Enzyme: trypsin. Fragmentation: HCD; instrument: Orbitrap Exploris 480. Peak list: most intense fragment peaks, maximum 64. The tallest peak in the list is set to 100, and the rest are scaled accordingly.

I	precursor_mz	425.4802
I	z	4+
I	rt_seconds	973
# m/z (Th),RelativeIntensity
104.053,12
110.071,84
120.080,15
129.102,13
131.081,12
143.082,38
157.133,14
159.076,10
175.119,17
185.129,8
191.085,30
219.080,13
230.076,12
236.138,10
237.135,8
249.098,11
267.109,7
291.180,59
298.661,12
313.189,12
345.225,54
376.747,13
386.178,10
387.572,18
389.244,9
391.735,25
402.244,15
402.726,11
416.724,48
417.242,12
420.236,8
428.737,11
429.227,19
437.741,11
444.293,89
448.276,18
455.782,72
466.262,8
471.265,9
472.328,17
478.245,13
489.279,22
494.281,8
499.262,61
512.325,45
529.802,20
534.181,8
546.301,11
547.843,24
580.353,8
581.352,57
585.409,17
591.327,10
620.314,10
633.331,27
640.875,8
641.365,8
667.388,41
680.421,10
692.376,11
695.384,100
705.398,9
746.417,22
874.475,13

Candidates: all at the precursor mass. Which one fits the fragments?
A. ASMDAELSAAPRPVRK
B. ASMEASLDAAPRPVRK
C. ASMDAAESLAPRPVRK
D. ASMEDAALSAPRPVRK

Chosen: D (ASMEDAALSAPRPVRK). Per candidate, the matched b and y ions number 4 for A, 4 for B, 4 for C and 9 for D.

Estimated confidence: 0.99
Assignments: y6²⁺ = 376.747 | y8²⁺ = 455.782 | y9²⁺ = 512.325 | y10²⁺ = 547.843 | y11³⁺ = 389.244 | y12²⁺ = 640.875 | y13²⁺ = 705.398 | b2 = 159.076 | b5 = 534.181 | y1-H2O = 129.102 | a2 = 131.081 | imm(M) = 104.053
Another precursor seems to contribute: DRNIPVHVIGR, 3+, precursor 425.91. Ions: y1 = 175.119 | y3 = 345.225 | b3 = 386.178 | y4 = 444.293 | b4 = 499.262 | y5 = 581.352 | y6 = 680.421 | b6 = 695.384